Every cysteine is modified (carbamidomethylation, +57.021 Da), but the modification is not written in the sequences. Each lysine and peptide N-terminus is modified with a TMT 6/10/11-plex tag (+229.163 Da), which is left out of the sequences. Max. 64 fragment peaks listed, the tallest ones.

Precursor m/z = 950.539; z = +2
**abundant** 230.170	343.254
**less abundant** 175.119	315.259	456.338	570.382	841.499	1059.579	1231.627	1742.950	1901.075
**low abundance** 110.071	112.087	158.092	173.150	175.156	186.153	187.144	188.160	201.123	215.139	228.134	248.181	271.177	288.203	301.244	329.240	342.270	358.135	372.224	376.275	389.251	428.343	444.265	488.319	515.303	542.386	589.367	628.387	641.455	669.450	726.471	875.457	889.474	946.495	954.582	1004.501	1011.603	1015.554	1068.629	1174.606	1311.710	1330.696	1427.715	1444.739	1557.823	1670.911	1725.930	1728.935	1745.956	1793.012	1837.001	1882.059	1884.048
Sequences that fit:
* ILNVGDIGGNETVTLR | 99%
PTMs: only the fixed ones; Share of listed intensity explained: 73%; Backbone bonds with an ion: 14 of 15; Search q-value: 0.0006; Organism: Homo sapiens
Identified fragments: imm(R-NH3) = 112.087, y1-NH3 = 158.092, y1 = 175.119, int TL-CO = 187.144, int TV = 201.123, int TL = 215.139, int LN = 228.134, cleaved tag = 230.170, y2-NH3 = 271.177, y2 = 288.203, a1 = 315.259, b1 = 343.254, int GGNE = 358.135, y3-NH3 = 372.224, y3 = 389.251, a2 = 428.343, b2 = 456.338, y4 = 488.319, a3 = 542.386, b3 = 570.382, y5 = 589.367, a4 = 641.455, b4 = 669.450, b5 = 726.471, b6 = 841.499, y8 = 889.474, y9 = 946.495, b7 = 954.582, b8 = 1011.603, y10 = 1059.579, b9 = 1068.629, y11 = 1174.606, y12 = 1231.627, b11 = 1311.710, y13 = 1330.696, y14-NH3 = 1427.715, y14 = 1444.739, y15 = 1557.823

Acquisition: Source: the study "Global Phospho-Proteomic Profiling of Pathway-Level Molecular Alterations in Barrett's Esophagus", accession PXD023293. Sample source (organism): Homo sapiens. Conditions of this sample: material: esophageal biopsy; multiplexed: Barrett's esophagus, paired adjacent normal and non-Barrett's control biopsies. Digest: trypsin. What were the spectra measured on? Q Exactive HF-X. These are deconvoluted peaks, so an ion of higher charge, the precursor included, can appear at its 1+ m/z.